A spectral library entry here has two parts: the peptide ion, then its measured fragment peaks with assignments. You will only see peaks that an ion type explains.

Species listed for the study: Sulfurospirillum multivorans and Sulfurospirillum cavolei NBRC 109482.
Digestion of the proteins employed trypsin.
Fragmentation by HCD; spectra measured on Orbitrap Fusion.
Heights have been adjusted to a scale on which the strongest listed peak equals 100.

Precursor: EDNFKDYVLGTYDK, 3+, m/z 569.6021
120.081	11	imm(F)
129.102	33	y1-H2O
130.086	9	y1-NH3
136.076	51	imm(Y)
147.113	20	y1
159.077	5	int. GT
171.113	6	int. LG
185.165	11	int. VL-CO
213.160	5	int. VL
227.066	7	b2-H2O
244.129	7	y2-H2O
245.077	5	b2
251.103	5	int. DY-CO
262.140	30	y2
272.160	5	int. LGT
279.097	9	int. DY
339.677	5	y6-H2O++
341.109	12	b3-H2O
359.120	5	b3
407.193	5	y3-H2O
425.203	25	y3
437.167	6	int. GTYD
488.178	8	b4-H2O
506.262	8	int. KDYV
526.251	16	y4
565.263	18	y5-H2O
583.273	100	y5
678.347	9	y6-H2O
696.357	77	y6
731.301	31	b6-H2O
749.312	14	b6
795.426	6	y7
884.379	5	a7
894.364	30	b7-H2O
912.375	26	b7
993.433	11	b8-H2O
1011.443	11	b8
Probability: 99%

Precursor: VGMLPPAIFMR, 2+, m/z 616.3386
104.053	8	imm(M)
120.081	6	imm(F)
129.102	5	a2
157.097	3	b2
169.097	1	int. PA
175.119	4	y1
183.149	2	int. LP-CO
189.069	2	int. GM
211.144	1	int. LP
217.137	4	int. ML-CO
245.132	1	int. ML
288.138	29	b3
302.153	3	int. GML
367.704	9	y6++
373.227	8	a4
379.234	2	int. LPPA
401.222	2	b4
416.231	41	y7++
453.228	2	y3
566.312	2	y4
577.313	2	b6-H2O
637.350	3	y5
657.347	1	int. PPAIFM
734.402	21	y6
814.429	5	y7-NH3
831.455	100	y7
944.539	6	y8
1075.580	1	y9
1132.601	4	y10
Probability: 99%

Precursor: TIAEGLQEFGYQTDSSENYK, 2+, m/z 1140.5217
129.102	10	y1-H2O
136.076	9	imm(Y)
147.113	12	y1
187.144	66	a2
201.087	17	int. AE
215.139	55	b2
242.150	8	int. LQ
258.108	54	int. QE
286.176	33	b3
299.171	9	int. GLQ
310.176	19	y2
371.192	23	int. LQE
397.208	8	b4-H2O
405.176	10	int. QEF
407.192	8	y3-NH3
415.218	13	b4
424.219	29	y3
428.214	17	int. EGLQ
454.230	41	b5-H2O
472.240	22	b5
553.262	17	y4
557.329	18	a6
567.314	33	b6-H2O
585.324	14	b6
640.294	25	y5
695.374	14	b7-H2O
713.382	10	b7
727.326	43	y6
824.415	13	b8-H2O
839.357	7	y14-H2O++
842.354	29	y7
842.423	15	b8
943.401	52	y8
1053.449	9	y9-H2O
1054.433	20	y9-NH3
1071.458	38	y9
1234.522	26	y10
1274.525	7	y11-NH3
1291.545	100	y11
1438.613	68	y12
1549.642	9	y13-H2O
1567.656	33	y13
1678.692	15	y14-NH3
1695.712	13	y14
Probability: 99%

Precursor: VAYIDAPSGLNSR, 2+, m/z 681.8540
136.076	100	imm(Y)
143.118	9	a2
171.113	16	b2
175.119	14	y1
238.119	6	int. APS-H2O
256.129	5	int. APS
334.176	26	b3
392.182	10	int. YID
633.331	5	b6
801.422	41	y8
916.449	64	y9
1029.534	21	y10
1192.597	8	y11
Probability: 99%

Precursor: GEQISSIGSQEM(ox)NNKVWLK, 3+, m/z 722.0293
129.102	21	y1-H2O
130.086	12	y1-NH3
147.113	34	y1
159.077	35	a2
159.092	10	imm(W)
173.129	9	int. IS-CO
187.072	59	b2
201.123	7	int. IS
214.155	22	int. QI-CO
240.098	6	int. EQ-H2O
242.150	10	int. QI
258.109	9	int. EQ
260.197	29	y2
297.119	9	b3-H2O
315.130	100	b3
400.219	8	a4
402.162	7	int. GSQE
428.214	9	b4
446.277	43	y3
515.247	6	b5
545.345	14	y4
693.364	21	y12-CH4SO++
696.852	14	y11++
716.359	8	p-NH3+++
725.363	62	y12++
749.906	12	y13-CH4SO++
781.905	26	y13++
793.422	11	y14-CH4SO++
825.421	29	y14++
836.938	34	y15-CH4SO++
859.932	7	y15-H2O++
860.431	9	y15-NH3++
868.937	84	y15++
893.480	11	y16-CH4SO++
901.528	7	y7
925.479	26	y16++
980.996	9	y17-NH3++
1048.562	8	y8
1113.607	6	y9-CH4SO
1160.568	8	y9-NH3
1177.604	9	y9
1449.717	9	y12
Probability: 99%